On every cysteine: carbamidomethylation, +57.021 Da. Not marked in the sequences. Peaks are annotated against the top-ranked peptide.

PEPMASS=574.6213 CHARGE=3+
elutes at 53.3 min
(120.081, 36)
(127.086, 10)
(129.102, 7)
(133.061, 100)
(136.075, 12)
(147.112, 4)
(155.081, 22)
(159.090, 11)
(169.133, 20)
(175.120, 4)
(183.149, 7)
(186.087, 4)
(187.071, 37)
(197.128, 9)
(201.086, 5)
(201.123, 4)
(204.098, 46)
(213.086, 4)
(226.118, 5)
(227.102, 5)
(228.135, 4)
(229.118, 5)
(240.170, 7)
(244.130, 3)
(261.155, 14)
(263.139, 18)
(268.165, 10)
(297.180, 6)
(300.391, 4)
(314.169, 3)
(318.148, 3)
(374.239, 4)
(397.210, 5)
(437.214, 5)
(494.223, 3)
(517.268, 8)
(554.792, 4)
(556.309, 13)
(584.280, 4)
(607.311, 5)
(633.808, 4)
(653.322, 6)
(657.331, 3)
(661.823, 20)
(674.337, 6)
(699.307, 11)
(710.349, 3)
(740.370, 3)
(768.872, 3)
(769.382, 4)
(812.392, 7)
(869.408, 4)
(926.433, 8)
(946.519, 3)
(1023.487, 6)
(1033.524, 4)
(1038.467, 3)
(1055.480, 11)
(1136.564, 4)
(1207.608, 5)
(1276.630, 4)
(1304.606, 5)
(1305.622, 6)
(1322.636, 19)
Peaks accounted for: 120.081 imm F; 127.086 a2; 133.061 y1; 155.081 b2; 169.133 int PV-CO; 186.087 y2-H2O; 187.071 y2-NH3; 197.128 int PV; 204.098 y2; 213.086 int DP; 228.135 int NL; 240.170 a3; 268.165 b3; 397.210 b4; 437.214 int DHIA; 494.223 b5-NH3; 607.311 b6-NH3; 661.823 b12++; 710.349 b13++; 869.408 b8-NH3; 1023.487 b9; 1136.564 b10; 1207.608 b11; 1322.636 b12
Ranked matches:
- GPIENLFDHIADPVAN (possible)
- GPIENLFDHLADPVAN (possible)
These differ only by I and L, which have the same mass.

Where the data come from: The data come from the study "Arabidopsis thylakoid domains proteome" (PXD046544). Taxon: Arabidopsis thaliana. Sample details: strain: Col-0; genotype: wild type; material: thylakoid grana fraction. The protease here was trypsin. Instrument and fragmentation method: Q Exactive, HCD.